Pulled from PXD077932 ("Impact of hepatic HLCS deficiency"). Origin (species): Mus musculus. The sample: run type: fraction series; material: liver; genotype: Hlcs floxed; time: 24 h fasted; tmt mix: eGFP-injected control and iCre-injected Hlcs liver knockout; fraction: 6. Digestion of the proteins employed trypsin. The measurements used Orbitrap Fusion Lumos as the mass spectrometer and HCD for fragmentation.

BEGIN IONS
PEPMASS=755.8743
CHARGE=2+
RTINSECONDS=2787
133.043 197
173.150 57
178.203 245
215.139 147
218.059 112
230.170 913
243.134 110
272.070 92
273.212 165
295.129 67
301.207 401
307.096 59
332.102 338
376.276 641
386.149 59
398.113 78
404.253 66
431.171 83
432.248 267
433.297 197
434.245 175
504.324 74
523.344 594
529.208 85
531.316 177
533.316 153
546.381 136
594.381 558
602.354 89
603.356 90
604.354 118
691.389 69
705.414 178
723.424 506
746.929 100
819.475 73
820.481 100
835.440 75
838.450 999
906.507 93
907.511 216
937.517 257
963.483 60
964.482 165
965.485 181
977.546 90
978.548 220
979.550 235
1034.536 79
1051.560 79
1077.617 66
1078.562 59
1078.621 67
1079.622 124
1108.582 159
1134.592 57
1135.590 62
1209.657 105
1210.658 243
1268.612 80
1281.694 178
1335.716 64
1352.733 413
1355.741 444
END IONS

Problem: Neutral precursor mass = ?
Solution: 1509.734 Da, which is the difference m/z − 1.00728 multiplied by 2.

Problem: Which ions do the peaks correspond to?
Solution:
| m/z | ion |
|---|---|
| 376.28 | y1 +K(+229.16) |
| 523.34 | y2 +F |
| 594.38 | y3 +A |
| 723.42 | y4 +E |
| 838.45 | y5 +D |
| 937.52 | y6 +V |
| 1051.56 | y7 +N |
| 1108.58 | y8 +G |
| 1268.61 | y9 +C(+57.02) |
| 243.13 | b2 +LE |
| 705.41 | y4-H2O |
| 1034.54 | y7-NH3 |
| 215.14 | a2 |
| 332.10 | C(+57.02)GN internal |
| 431.17 | C(+57.02)GNV internal |
| 133.04 | imm C(cam) |
| 230.17 | cleaved tag |

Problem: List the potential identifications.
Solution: LEC(+57.02)GNVDEAFK(+229.16), probability 0.99

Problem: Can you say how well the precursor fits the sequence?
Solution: Expected m/z 755.8741; deviation +0.3 ppm.